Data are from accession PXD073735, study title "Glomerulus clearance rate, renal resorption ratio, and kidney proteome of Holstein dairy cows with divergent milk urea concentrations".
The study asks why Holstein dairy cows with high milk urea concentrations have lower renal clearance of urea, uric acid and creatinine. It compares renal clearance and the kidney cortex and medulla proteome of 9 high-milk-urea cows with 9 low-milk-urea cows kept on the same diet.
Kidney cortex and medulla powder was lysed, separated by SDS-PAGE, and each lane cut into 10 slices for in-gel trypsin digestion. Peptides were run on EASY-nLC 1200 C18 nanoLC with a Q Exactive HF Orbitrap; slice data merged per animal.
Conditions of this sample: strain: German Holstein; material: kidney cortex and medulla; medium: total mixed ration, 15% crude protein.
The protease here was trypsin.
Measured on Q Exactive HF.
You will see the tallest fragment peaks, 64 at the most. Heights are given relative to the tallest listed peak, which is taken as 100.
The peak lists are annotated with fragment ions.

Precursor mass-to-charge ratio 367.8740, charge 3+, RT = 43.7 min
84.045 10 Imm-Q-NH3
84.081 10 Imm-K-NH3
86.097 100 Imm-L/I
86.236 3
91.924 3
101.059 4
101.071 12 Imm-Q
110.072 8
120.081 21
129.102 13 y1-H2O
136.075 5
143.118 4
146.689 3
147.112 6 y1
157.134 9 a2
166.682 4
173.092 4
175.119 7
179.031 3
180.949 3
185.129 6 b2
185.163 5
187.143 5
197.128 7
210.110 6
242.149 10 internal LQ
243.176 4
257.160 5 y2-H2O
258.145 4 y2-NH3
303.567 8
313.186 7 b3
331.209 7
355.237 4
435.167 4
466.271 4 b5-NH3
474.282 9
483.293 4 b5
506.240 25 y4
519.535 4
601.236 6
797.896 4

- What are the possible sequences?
  ALQLGLGC[Propionamide]QK
Conf.: 99%

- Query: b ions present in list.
  b2, b3 and b5.

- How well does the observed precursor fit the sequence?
  From the calculated m/z, 367.8743, an error of -0.9 ppm follows.

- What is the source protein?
  N-acyl-aliphatic-L-amino acid amidohydrolase (ACY1, F1MR63), residues 94 to 103.